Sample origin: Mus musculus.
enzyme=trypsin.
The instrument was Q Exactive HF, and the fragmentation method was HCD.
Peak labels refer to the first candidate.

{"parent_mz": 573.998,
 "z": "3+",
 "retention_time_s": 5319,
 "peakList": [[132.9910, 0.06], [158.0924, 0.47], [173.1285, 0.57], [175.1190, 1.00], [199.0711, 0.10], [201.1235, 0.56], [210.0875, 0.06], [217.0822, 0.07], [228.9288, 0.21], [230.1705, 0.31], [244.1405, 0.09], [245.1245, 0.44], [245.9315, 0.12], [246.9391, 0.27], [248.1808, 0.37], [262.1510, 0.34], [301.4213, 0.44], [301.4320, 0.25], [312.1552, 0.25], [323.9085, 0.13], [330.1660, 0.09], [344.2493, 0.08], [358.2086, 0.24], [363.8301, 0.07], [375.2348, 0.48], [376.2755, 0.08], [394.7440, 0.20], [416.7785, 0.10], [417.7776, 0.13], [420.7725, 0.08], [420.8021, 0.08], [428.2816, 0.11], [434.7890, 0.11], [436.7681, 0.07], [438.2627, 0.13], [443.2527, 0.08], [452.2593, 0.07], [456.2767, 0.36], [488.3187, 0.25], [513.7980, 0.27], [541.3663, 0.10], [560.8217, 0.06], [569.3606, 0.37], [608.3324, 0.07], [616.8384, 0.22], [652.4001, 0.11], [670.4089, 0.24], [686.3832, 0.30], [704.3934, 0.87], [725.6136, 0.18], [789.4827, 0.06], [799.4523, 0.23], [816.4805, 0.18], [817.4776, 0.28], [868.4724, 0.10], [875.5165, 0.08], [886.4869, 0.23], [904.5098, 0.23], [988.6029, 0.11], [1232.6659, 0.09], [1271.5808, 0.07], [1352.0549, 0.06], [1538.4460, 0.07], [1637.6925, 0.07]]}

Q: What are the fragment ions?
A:
175.1190 y1 +R
262.1510 y2 +S
375.2348 y3 +L
488.3187 y4 +I
704.3934 y6 +ES
817.4776 y7 +L
904.5098 y8 +S
816.4805 b5
452.2593 b6^2+ +S
1232.6659 b9 +LES
616.8384 b9^2+
158.0924 y1-NH3
244.1405 y2-H2O
245.1245 y2-NH3
358.2086 y3-NH3
686.3832 y6-H2O
456.2767 b2-NH3
569.3606 b3-NH3
670.4089 b4-NH3
799.4523 b5-NH3
886.4869 b6-NH3
443.2527 b6-H2O^2+
173.1285 internal SL-CO
199.0711 internal ES-H2O
201.1235 internal SL
217.0822 internal ES
312.1552 internal ESL-H2O
330.1660 internal ESL
230.1705 tag ion

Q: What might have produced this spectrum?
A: (tmt)-RSLTESLESILSR
Estimated confidence: 0.99

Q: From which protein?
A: TBC1 domain family member 1 (Tbc1d1, Q60949), residues 496 to 508.

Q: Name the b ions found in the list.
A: b5, b6 and b9.

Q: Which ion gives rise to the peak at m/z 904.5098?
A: Ion y8 is the peak at m/z 904.5098: the last 8 residues (SLESILSR), charge 1+.

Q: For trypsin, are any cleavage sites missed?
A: Missed sites: 1, after R1.